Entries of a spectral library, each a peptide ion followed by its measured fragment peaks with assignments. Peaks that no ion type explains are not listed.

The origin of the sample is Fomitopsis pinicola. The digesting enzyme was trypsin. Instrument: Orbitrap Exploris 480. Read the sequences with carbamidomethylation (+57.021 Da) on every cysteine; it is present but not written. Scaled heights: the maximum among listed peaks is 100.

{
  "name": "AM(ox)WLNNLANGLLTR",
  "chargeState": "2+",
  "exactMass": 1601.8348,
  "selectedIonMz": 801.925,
  "data": [[1085.597, 100, "y10+"], [219.079, 87, "b2+"], [1198.678, 49, "y11+"], [857.512, 44, "y8+"], [159.092, 42, "Imm-W"], [971.565, 41, "y9+"], [405.159, 36, "b3+"], [673.402, 36, "y6+"], [744.437, 32, "y7+"], [175.120, 30, "y1+"]]
}
P(correct): 0.99